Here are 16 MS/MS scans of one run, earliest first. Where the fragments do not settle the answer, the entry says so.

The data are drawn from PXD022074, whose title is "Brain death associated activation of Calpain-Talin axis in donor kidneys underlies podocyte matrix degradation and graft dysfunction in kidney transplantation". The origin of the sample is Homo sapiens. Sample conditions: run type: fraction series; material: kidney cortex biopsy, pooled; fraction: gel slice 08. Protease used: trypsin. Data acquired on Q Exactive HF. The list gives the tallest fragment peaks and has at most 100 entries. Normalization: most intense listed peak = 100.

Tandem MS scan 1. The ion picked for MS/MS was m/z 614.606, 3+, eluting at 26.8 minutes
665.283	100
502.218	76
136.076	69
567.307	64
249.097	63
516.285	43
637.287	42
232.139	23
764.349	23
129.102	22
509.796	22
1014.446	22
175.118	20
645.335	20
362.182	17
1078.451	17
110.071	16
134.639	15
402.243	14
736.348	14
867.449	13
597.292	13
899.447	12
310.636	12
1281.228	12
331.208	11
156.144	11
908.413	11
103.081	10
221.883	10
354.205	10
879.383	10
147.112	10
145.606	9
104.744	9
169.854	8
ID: RC[+57.0215]ANYVN[+0.9840]GNM[+15.9949]ENAVGR (fairly high)
Observed mass: 1840.796 Da | Residues whose order the peaks leave open: R1-N4, G8-M10
Peak assignments: 136.08: immonium Y; 175.12: y1; 232.14: y2; 331.21: y3; 402.24: y4; 502.22: b4; 516.29: y5; 637.29: a5; 645.34: y6; 665.28: b5; 736.35: a6; 764.35: b6; 879.38: b7; 1078.45: y10

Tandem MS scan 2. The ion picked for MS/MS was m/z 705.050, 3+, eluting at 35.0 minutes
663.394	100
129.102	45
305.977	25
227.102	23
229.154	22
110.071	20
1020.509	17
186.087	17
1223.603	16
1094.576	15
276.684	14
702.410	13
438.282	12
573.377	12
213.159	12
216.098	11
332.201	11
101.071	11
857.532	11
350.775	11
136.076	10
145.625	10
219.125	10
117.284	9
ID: APRLPQPEEGATYEGIQKK at M+1 (medium) or APRIPQPEEGATYEGIQKK at M+1 (very low)
Mass alone cannot separate the I and L versions.
Observed mass: 2112.128 Da (M+1 peak)
Peak assignments (first sequence): 101.07: immonium Q; 129.10: y1-H2O; 136.08: immonium Y; 227.10: int PE; 332.20: b6++; 438.28: b4; 573.38: y5; 663.39: b6; 702.41: y6; 1094.58: y10; 1223.60: y11

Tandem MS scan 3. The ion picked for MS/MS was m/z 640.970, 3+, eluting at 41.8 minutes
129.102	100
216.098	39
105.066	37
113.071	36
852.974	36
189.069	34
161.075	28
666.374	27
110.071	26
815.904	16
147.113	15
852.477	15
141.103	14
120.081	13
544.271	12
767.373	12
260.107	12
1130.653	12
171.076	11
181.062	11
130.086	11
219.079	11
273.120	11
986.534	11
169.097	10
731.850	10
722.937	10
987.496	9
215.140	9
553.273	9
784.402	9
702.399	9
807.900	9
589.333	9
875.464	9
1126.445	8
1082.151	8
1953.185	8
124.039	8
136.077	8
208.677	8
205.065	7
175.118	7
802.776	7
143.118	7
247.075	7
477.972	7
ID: GMTPAEAEM[+15.9949]HFLENAKK at M+1 (fairly high)
Observed mass: 1919.888 Da (M+1 peak) | Residues whose order the peaks leave open: G1-M2, E6-M9, H10-L12, E13-K16
Peak assignments: 110.07: immonium H; 120.08: immonium F; 129.10: y1-H2O; 130.09: y1-NH3; 147.11: y1; 161.08: a2; 189.07: b2; 544.27: y14+++; 589.33: y5; 731.85: y12++; 767.37: y13++; 815.90: y14++; 986.53: y8

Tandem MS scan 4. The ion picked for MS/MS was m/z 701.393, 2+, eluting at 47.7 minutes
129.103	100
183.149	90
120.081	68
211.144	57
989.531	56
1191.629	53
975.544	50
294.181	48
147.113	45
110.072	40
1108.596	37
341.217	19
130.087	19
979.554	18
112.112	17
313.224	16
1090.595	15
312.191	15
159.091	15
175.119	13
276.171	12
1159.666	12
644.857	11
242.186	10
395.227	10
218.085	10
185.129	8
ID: [+26.0157]-LATTPVRVDEFK (medium)
Observed mass: 1400.771 Da
Peak assignments: 112.11: a1; 120.08: immonium F; 129.10: y1-H2O; 130.09: y1-NH3; 147.11: y1; 183.15: a2; 211.14: b2; 276.17: y2-H2O; 294.18: y2; 312.19: b3; 395.23: b4-H2O; 979.55: b9; 989.53: y8; 1090.60: y9; 1108.60: b10; 1191.63: y10

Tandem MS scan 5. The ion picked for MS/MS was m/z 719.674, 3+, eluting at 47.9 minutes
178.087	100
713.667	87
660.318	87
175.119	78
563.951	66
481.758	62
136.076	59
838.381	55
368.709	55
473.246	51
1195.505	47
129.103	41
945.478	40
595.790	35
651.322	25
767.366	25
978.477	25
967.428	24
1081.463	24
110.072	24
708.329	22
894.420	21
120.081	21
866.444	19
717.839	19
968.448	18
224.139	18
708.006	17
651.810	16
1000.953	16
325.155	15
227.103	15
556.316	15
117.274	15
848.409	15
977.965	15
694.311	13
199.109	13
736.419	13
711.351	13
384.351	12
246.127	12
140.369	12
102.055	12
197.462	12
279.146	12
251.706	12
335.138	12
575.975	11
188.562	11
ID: [+42.0106]-YFDRVDENNPEYLRER (low)
Observed mass: 2156.000 Da
Peak assignments: 102.06: immonium E; 120.08: immonium F; 136.08: immonium Y; 175.12: y1; 178.09: a1; 199.11: int PE-CO; 227.10: int PE; 325.16: a2; 335.14: b2-H2O; 368.71: y5++; 473.25: y7-NH3++; 481.76: y7++; 556.32: y4-NH3; 563.95: y13+++; 595.79: y9++; 651.32: y10-H2O++; 651.81: y10-NH3++; 660.32: y10++; 713.67: prec-H2O+++; 717.84: y11++; 736.42: y5; 767.37: y12++; 838.38: b6; 894.42: y14-NH3++; 945.48: y7-NH3; 967.43: b7; 1081.46: b8; 1195.51: b9

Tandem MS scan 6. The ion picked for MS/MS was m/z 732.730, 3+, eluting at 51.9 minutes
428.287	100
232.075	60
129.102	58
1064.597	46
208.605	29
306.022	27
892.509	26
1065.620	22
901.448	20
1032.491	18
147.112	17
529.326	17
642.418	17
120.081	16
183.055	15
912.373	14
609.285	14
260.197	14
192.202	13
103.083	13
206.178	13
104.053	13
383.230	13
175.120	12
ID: AC[+57.0215]ITNKVNMVTASYITPALK at M+1 (high)
Observed mass: 2195.168 Da (M+1 peak) | Residues whose order the peaks leave open: A1-C2, I3-N8, T11-A12, S13-Y14, P17-A18
Peak assignments: 104.05: immonium M; 129.10: y1-H2O; 147.11: y1; 232.08: b2; 260.20: y2; 383.23: int ITPA; 428.29: y4; 529.33: y5; 642.42: y6; 892.51: y8; 901.45: b8; 1032.49: b9; 1064.60: y10

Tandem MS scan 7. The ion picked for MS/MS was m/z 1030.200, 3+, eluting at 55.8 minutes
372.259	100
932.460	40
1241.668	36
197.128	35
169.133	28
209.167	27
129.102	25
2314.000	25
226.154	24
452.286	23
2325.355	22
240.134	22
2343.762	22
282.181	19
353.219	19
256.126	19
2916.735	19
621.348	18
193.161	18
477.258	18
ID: LPAAVSTLQEMAP[+15.9949]GTTFNPVIGDSSVDPKK at M+2 (very low) or LPAAVSTLQEM[+15.9949]APGTTFNPVIGDSSVDPKK at M+2 (very low)
The peaks do not settle the modification site.
Observed mass: 3087.578 Da (M+2 peak)
Peak assignments (first sequence): 129.10: y1-H2O; 169.13: int PV-CO; 197.13: int PV; 226.15: int PK; 240.13: int PAA; 282.18: b3; 353.22: b4; 372.26: y3; 452.29: b5; 621.35: y12++; 932.46: y9; 1241.67: y12

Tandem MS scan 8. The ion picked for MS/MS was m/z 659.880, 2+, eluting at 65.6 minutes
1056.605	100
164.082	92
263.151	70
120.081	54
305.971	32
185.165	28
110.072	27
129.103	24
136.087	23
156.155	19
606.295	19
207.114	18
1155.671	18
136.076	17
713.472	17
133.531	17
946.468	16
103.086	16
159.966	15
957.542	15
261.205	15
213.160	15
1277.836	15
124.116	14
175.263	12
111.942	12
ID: [+26.0157]-HVVEDLIAQIR (very low)
Observed mass: 1317.745 Da
Peak assignments: 110.07: immonium H; 136.09: a1; 164.08: b1; 263.15: b2; 606.30: b5; 713.47: y6; 957.54: y8; 1056.61: y9; 1155.67: y10

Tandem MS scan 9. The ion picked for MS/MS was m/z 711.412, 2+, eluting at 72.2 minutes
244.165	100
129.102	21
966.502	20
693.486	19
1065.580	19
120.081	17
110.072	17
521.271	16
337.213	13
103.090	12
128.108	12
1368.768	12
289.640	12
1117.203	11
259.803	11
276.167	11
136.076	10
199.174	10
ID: [+42.0106]-LLDHLFANVIPK (very low)
Observed mass: 1420.809 Da
Peak assignments: 110.07: immonium H; 120.08: immonium F; 128.11: a1; 129.10: y1-H2O; 244.17: y2; 521.27: b4; 966.50: b8; 1065.58: b9

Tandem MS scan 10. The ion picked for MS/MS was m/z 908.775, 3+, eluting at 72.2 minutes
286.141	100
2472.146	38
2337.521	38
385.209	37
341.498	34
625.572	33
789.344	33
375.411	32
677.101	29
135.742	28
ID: VDAVDLREYVDIC[+57.0215]WVDAEEKGNK at M+1 (low)
Observed mass: 2723.303 Da (M+1 peak)
Peak assignments: 286.14: b3; 385.21: b4

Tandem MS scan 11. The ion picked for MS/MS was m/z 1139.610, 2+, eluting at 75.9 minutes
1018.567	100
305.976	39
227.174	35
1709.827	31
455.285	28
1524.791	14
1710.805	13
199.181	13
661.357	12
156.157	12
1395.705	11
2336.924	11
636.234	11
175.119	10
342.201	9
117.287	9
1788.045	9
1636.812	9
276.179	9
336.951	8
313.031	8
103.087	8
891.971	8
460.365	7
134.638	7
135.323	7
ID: LILDIGQEDYVPFLASTAGVR at M+1 (fairly high)
Observed mass: 2277.205 Da (M+1 peak) | Residues whose order the peaks leave open: L3-D4, G6-Q7, D9-V11, P12-L14, A15-V20
Peak assignments: 175.12: y1; 199.18: a2; 227.17: b2; 342.20: int ILD; 455.29: b4; 661.36: y7; 1018.57: y10; 1395.71: y13; 1524.79: y14; 1709.83: y16

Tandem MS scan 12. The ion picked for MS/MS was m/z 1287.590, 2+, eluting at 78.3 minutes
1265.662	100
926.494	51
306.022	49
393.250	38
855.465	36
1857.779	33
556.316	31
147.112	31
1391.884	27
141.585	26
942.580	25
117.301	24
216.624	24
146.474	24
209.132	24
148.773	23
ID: AWGLEM[+15.9949]NC[+57.0215]DTNPLEAGLEYFVK at M+1 (medium) or AWGLEM[+15.9949]NC[+57.0215]DTN[+0.9840]PLEAGLEYFVK (very low) or AWGLEM[+15.9949]N[+0.9840]C[+57.0215]DTNPLEAGLEYFVK (very low)
Either deamidation, or the instrument picked a heavier isotope.
Observed mass: 2573.165 Da (M+1 peak)
Peak assignments (first sequence): 147.11: y1; 393.25: y3; 556.32: y4; 855.47: y7; 926.49: y8; 1265.66: y11

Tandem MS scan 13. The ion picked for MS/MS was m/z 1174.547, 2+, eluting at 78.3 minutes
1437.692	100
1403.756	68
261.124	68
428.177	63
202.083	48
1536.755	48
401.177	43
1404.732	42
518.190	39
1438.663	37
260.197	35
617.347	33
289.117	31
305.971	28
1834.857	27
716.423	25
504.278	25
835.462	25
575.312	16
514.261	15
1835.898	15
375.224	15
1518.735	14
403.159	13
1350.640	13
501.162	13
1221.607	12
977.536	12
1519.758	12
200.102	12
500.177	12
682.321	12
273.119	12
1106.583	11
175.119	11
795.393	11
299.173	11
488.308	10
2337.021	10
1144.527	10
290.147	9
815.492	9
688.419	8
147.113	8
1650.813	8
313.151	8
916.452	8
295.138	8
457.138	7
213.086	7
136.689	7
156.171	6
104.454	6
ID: [+26.0157]-DFNDPSQDPDFTQVVELDLK (medium)
Observed mass: 2347.079 Da
Peak assignments: 147.11: y1; 260.20: y2; 261.12: a2; 289.12: b2; 295.14: int PSQ-H2O; 313.15: int PSQ; 375.22: y3; 403.16: b3; 428.18: int DPSQ; 488.31: y4; 500.18: b4-H2O; 501.16: b4-NH3; 518.19: b4; 617.35: y5; 716.42: y6; 815.49: y7; 1403.76: y12

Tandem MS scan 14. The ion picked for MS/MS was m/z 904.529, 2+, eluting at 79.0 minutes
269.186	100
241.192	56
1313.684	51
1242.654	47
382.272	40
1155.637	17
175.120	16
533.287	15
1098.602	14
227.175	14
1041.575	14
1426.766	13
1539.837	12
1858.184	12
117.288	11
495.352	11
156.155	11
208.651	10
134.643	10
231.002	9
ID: [+42.0106]-LIILASGGPQALVNIMR (medium)
Observed mass: 1807.043 Da
Peak assignments: 175.12: y1; 227.18: int II; 241.19: a2; 269.19: b2; 382.27: b3; 495.35: b4; 533.29: y4; 1041.58: y9; 1098.60: y10; 1155.64: y11; 1242.65: y12; 1313.68: y13; 1426.77: y14

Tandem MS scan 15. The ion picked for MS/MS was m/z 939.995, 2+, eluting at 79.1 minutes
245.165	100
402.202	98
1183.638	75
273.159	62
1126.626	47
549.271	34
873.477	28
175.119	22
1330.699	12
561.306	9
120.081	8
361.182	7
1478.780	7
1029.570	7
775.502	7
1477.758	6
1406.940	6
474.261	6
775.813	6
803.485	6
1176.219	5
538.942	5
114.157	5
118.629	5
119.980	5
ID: [+26.0157]-FVEFFGPGVAQLSIADR (fairly high)
Observed mass: 1877.975 Da | Residues whose order the peaks leave open: F1-V2, G8-V9, A10-L12, A15-D16
Peak assignments: 120.08: immonium F; 175.12: y1; 245.17: a2; 273.16: b2; 361.18: y3; 402.20: b3; 474.26: y4; 549.27: b4; 561.31: y5; 873.48: y8; 1029.57: y10; 1126.63: y11; 1183.64: y12; 1330.70: y13; 1477.76: y14

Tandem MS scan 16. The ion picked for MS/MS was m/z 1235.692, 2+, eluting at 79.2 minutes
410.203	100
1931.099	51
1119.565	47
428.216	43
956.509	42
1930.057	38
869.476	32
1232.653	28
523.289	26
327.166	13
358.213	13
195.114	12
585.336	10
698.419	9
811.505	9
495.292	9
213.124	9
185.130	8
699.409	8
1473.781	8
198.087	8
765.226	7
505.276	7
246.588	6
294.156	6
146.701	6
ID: [+42.0106]-GLNTIPLFVQLLYSPIENIQR (low)
Observed mass: 2469.369 Da
Peak assignments: 185.13: a2; 195.11: b2-H2O; 213.12: b2; 327.17: b3; 410.20: b4-H2O; 428.22: b4; 523.29: b5-H2O; 585.34: int PLFVQ; 698.42: int PLFVQL; 869.48: y7; 956.51: y8; 1119.57: y9; 1232.65: y10; 1473.78: y12; 1930.06: y16